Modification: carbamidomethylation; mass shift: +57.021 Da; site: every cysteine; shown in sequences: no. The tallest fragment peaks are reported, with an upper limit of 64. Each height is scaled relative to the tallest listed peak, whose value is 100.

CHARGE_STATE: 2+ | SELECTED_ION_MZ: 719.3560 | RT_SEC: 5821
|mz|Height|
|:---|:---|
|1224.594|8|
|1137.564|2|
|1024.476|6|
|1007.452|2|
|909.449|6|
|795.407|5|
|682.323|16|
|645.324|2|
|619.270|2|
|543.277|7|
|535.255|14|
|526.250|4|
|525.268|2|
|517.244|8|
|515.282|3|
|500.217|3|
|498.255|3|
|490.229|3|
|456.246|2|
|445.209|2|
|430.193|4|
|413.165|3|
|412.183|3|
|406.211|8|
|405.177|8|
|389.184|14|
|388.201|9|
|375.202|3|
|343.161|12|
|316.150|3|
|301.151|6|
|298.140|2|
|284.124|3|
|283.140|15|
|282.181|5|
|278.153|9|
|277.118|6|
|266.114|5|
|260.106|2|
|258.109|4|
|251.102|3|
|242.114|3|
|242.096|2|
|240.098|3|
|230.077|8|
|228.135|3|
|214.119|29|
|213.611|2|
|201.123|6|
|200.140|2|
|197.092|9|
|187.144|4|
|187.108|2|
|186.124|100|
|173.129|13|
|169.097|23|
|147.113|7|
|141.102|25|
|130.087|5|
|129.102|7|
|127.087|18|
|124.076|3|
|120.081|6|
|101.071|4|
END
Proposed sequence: NVSLDNLFEQMK (0.99)
Modifications: none; Formula: C62H100N16O21S; Calculated monoisotopic mass: 1436.6970 Da; Share of listed intensity explained: 80%; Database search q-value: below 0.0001; Protein match: Translation initiation factor IF-2 (infB, P65133); Protein positions: 489-500; Taxon: Staphylococcus aureus
Labelled peaks: [(101.071, "imm. Q"), (120.081, "imm. F"), (129.102, "y1-H2O"), (130.087, "y1-NH3"), (147.113, "y1"), (169.097, "internal-VS-H2O"), (173.129, "internal-SL-CO"), (186.124, "a2"), (187.108, "internal-VS"), (197.092, "b2-NH3"), (200.140, "internal-NL-CO"), (201.123, "internal-SL"), (214.119, "b2"), (228.135, "internal-NL"), (230.077, "internal-DN"), (240.098, "internal-EQ-H2O"), (258.109, "internal-EQ"), (260.106, "internal-QM"), (277.118, "internal-FE"), (278.153, "y2"), (283.140, "b3-H2O"), (284.124, "b3-NH3"), (298.140, "internal-SLD-H2O"), (301.151, "b3"), (316.150, "internal-SLD"), (343.161, "internal-LDN"), (375.202, "internal-NLF"), (388.201, "y3-H2O"), (389.184, "y3-NH3"), (405.177, "internal-FEQ"), (406.211, "y3"), (430.193, "internal-SLDN"), (456.246, "internal-LDNL"), (490.229, "internal-DNLF"), (517.244, "y4-H2O"), (535.255, "y4"), (682.323, "y5"), (795.407, "y6"), (909.449, "y7"), (1007.452, "y8-NH3"), (1024.476, "y8"), (1137.564, "y9"), (1224.594, "y10")]

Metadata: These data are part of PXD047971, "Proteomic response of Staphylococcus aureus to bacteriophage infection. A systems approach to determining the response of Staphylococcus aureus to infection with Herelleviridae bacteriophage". Sample: Staphylococcus aureus. Recorded for this sample: strain: SA191REV (sequence type 239); material: cells; medium: LB. The digesting enzyme was trypsin. The instrument in this experiment was Q Exactive HF.